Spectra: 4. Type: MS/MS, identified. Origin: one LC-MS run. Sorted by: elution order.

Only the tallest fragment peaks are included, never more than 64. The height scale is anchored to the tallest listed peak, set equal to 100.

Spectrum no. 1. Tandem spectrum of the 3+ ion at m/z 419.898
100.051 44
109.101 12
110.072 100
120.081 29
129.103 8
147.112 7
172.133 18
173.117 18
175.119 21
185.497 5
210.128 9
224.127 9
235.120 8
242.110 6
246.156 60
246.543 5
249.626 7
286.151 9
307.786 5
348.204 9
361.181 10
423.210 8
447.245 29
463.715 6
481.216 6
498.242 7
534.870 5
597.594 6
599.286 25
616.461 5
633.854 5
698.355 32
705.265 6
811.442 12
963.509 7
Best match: (+42.01)-GIPHLVTHDAR
Probability correct: 99%
Theoretical neutral mass: 1256.6626 Da
Observed mass: 1256.672 Da
Peaks accounted for: y1 +R = 175.119, y2 +A = 246.156, y3 +D = 361.181, y4 +H = 498.242, y4++ = 249.626, y5 +T = 599.286, y6 +V = 698.355, y7 +L = 811.442, y4-NH3 = 481.216, int(PH) = 235.120, int(IPH) = 348.204, immonium H = 110.072

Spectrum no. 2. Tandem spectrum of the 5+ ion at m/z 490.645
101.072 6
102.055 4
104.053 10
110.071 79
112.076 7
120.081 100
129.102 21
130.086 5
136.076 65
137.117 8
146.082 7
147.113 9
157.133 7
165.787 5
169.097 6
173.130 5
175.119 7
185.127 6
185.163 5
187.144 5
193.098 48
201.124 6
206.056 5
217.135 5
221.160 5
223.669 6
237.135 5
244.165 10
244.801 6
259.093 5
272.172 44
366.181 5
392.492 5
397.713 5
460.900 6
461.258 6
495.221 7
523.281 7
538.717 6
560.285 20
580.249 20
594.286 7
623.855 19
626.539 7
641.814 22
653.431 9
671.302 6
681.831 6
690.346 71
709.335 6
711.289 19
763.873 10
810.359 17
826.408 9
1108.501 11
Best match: LDAHGQAMVFPYHRPSPGSEPR
Probability correct: 90%
Theoretical neutral mass: 2448.1757 Da
Observed mass: 2448.189 Da
Peaks accounted for: y1 +R = 175.119, y2 +P = 272.172, y8 = 826.408, y10++ +HR = 560.285, y11++ +Y = 641.814, y12++ +P = 690.346, y13++ +F = 763.873, y12-NH3++ = 681.831, a2 = 201.124, immonium Q = 101.072, immonium E = 102.055, immonium M = 104.053, immonium H = 110.071, immonium F = 120.081, immonium Y = 136.076

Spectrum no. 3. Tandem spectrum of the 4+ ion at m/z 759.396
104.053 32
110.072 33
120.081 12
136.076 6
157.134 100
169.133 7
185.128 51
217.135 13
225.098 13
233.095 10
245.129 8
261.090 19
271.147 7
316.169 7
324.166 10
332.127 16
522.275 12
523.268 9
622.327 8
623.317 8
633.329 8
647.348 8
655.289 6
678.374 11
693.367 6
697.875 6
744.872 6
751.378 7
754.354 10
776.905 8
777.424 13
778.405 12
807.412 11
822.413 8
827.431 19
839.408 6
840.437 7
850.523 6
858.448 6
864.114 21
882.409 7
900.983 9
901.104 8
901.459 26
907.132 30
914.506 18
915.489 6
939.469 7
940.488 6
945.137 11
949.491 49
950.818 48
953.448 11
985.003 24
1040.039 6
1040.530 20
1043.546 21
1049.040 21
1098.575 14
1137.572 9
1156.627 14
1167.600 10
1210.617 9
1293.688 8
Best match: ALMEAVSHVQAPFTSATHLEHVRPMFK
Probability correct: 99%
Theoretical neutral mass: 3033.5317 Da
Observed mass: 3033.555 Da
Peaks accounted for: y4 = 522.275, y5 +R = 678.374, y7 +HV = 914.506, y8 +E = 1043.546, y9 +L = 1156.627, y10 +H = 1293.688, y10++ = 647.348, y11++ +T = 697.875, y13++ +SA = 776.905, y14++ +T = 827.431, y16++ +PF = 949.491, y16+++ = 633.329, y17++ +A = 985.003, y18++ +Q = 1049.040, y19++ +V = 1098.575, y20+++ +H = 778.405, y21++ +S = 1210.617, y21+++ = 807.412, y22+++ +V = 840.437, y23+++ +A = 864.114, y24+++ +E = 907.132, y25+++ +M = 950.818, b2 +AL = 185.128, b3 +M = 316.169, b8 = 839.408, b11 +VQA = 1137.572, y16-H2O++ = 940.488, y18-H2O++ = 1040.039, y18-NH3++ = 1040.530, a2 = 157.134, int(PF-CO) = 217.135, int(SH) = 225.098, int(ME-CO) = 233.095, int(PF) = 245.129, int(ME) = 261.090, int(VSH) = 324.166, int(MEA) = 332.127, immonium M = 104.053, immonium H = 110.072, immonium F = 120.081

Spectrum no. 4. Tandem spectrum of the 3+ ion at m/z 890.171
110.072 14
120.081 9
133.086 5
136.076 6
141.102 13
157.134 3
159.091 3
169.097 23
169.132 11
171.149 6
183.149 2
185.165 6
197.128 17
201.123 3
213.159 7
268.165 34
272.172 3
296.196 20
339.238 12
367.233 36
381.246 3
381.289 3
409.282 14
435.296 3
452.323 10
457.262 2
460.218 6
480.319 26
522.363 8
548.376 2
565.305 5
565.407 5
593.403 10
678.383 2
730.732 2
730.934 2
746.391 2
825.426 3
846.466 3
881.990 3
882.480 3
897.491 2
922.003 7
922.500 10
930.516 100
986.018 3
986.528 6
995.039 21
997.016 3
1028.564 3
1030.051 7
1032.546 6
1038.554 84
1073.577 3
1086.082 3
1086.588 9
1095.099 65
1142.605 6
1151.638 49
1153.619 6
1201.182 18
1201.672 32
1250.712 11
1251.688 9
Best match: APVVLLSEPAC(+57.02)AHALEALATLLRPR
Probability correct: 99%
Theoretical neutral mass: 2667.4894 Da
Observed mass: 2667.491 Da
Peaks accounted for: y2 +PR = 272.172, y13++ = 730.934, y15++ +C(+57.02)A = 846.466, y16++ +A = 881.990, y17++ +P = 930.516, y18++ +E = 995.039, y19++ +S = 1038.554, y20++ +L = 1095.099, y21++ +L = 1151.638, y22++ +V = 1201.182, y23++ +V = 1250.712, b2 +AP = 169.097, b3 +V = 268.165, b4 +V = 367.233, b5 +L = 480.319, b6 +L = 593.403, y18-NH3++ = 986.528, y19-NH3++ = 1030.051, y20-H2O++ = 1086.082, y20-NH3++ = 1086.588, a2 = 141.102, a4 = 339.238, a5 = 452.323, a6 = 565.407, int(PV-CO) = 169.132, int(VL-CO) = 185.165, int(PV) = 197.128, int(LS) = 201.123, int(VL) = 213.159, int(PVV) = 296.196, int(PVVL) = 409.282, int(PVVLL) = 522.363, immonium H = 110.072

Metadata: Sampled organism(s): Homo sapiens. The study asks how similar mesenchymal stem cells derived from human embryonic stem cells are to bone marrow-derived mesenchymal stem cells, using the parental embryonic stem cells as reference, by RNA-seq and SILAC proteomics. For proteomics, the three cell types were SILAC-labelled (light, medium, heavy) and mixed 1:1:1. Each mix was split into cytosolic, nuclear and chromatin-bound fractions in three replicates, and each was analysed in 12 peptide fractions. Sample details: material: cultured cells; method: SILAC triplex (light, medium, heavy), Q Exactive HCD DDA; mixed cell types: embryonic stem cells, embryonic stem cell-derived MSC, bone marrow-derived MSC; extract: cytosolic protein fraction; fraction: 9. Digestion protease: trypsin. Fragment ions were generated by HCD.